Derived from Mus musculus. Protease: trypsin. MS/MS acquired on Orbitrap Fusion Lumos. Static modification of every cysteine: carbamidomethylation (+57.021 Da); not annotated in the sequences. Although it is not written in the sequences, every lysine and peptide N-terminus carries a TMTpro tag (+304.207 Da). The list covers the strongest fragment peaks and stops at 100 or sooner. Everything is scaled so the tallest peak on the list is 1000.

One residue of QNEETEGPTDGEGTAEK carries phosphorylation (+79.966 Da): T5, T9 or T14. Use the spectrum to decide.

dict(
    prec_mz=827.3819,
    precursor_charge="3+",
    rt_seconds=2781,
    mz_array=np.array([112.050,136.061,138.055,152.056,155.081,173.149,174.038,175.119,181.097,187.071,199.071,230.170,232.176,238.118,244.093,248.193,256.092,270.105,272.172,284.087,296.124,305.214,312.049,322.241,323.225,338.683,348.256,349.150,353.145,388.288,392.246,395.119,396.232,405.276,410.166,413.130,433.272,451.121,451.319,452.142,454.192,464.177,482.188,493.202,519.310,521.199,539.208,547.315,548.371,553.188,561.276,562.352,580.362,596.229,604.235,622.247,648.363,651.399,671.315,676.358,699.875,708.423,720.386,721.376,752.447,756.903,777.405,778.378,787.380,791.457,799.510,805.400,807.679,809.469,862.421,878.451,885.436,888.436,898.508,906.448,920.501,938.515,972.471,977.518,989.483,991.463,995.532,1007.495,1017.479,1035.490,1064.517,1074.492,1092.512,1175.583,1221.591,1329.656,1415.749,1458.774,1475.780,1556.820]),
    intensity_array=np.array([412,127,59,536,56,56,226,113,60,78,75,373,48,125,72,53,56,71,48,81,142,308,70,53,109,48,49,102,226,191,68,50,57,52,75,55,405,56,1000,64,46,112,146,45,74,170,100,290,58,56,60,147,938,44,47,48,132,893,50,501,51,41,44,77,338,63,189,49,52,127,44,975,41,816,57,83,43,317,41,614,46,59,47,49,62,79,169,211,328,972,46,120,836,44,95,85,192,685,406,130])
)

site: T9 | peptide: QNEETEGPT(+79.97)DGEGTAEK. There is a fit between b5 at 906.448, b6 at 1035.490 and b7 at 1092.512 and T9, and none between b5 at 906.448, b6 at 1035.490 and b7 at 1092.512 and T5. A fit to y4 at 752.447, y5 at 809.469 and y7 at 995.532 is obtained with T9 and not with T14.

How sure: 99%
Labelled peaks: y1 = 451.319 | b4 = 805.400 | b6 = 1035.490 | y2 = 580.362 | y3 = 651.399 | b7 = 1092.512 | y5 = 809.469 | b5 = 906.448 | b3 = 676.358 | b1 = 433.272 | y4 = 752.447 | b6-18 = 1017.479 | b5-18 = 888.436 | tag ion = 305.214 | b2 = 547.315 | a6 = 1007.495 | a4 = 777.405 | y7 = 995.532 | y2-18 = 562.352 | a3 = 648.363 | y5-18 = 791.457 | b7-18 = 1074.492 | a5 = 878.451 | internal-EG = 187.071 | internal-NE = 244.093 | y6 = 938.515 | y5-18^2 = 396.232 | internal-GP = 155.081 | internal-GPT(+79.97)D = 451.121 | a1 = 405.276 | y7-18 = 977.518 | a7 = 1064.517 | y6-18 = 920.501